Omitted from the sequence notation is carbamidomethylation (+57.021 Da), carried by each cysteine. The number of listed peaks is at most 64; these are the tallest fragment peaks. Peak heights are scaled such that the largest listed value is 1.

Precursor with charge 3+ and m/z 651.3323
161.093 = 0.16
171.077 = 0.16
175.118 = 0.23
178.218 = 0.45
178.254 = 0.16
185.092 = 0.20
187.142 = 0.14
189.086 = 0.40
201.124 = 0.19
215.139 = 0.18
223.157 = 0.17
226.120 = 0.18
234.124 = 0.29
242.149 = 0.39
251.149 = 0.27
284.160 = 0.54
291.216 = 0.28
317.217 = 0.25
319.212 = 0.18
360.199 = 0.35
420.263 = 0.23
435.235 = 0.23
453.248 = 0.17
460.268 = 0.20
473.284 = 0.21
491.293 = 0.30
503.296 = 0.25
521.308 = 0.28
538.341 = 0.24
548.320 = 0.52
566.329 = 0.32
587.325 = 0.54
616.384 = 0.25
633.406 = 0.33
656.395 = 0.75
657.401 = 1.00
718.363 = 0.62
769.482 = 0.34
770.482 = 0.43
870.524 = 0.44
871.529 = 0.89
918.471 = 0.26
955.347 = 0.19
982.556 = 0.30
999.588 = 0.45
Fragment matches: y1 at 175.118; y3 at 360.199; y4 at 473.284; y5 at 587.325; y6 at 718.363; y8 at 918.471; b7^2 at 453.248
Likeliest peptide: KKENELYESLMNIANR
Probability correct: 0.90
Error: -4.2 ppm; Matched intensity: 16%; Bond coverage: 7 of 15; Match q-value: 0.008; Observed mass: 1950.975 Da; Residues the ladder does not order: K1-Y7, S9-L10, A14-N15
Probably co-isolated: STLQTLPEIVAK (2+, m/z 650.38): b2 at 189.086; y3 at 317.217; y6 at 656.395; y7 at 769.482; y8 at 870.524

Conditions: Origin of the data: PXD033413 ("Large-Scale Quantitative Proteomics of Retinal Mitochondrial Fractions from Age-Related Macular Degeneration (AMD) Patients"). This one is from Homo sapiens. Sample conditions: material: retinal pigment epithelium, organelle-enriched fraction; clinical group: early AMD (Minnesota Grading System stage 2). The sample was digested using trypsin. Acquisition instrument: Orbitrap Fusion Lumos.